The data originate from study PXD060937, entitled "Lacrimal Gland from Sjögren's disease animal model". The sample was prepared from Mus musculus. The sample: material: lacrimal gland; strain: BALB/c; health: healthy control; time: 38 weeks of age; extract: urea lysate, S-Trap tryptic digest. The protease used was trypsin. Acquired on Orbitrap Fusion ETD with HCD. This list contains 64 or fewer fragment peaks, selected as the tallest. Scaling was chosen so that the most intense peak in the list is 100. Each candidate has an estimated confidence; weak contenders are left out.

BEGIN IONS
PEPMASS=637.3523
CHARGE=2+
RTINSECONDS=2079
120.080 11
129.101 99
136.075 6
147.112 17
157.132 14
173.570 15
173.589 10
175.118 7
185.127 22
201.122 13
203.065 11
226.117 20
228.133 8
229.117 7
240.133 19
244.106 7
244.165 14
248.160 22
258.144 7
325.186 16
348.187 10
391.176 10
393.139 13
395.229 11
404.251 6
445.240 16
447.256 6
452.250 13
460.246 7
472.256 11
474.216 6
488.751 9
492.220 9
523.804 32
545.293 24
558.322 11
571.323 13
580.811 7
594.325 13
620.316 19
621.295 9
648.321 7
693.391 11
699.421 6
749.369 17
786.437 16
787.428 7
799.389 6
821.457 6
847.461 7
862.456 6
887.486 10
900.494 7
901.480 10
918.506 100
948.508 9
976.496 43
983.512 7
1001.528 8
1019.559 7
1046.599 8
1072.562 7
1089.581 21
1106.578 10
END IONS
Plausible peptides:
1. LALGGLTEDKEK (almost certain, 99%)
PTMs: none
Monoisotopic mass: 1272.6925 Da
Error: -1.9 ppm
Cleavages seen: 8 of 11
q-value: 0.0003
Organism: Mus musculus
Order taken from the database: E8-D9, K10-E11
Assigned peaks: 147.112: y1 +K; 404.251: y3 +KE; 648.321: y5 +ED; 749.369: y6 +T; 862.456: y7 +L; 976.496: y9 +GG; 488.751: y9++; 1089.581: y10 +L; 545.293: y10++; 580.811: y11++ +A; 185.127: b2 +LA; 129.101: y1-H2O; 258.144: y2-H2O; 1072.562: y10-NH3; 157.132: a2; 228.133: int(LGG)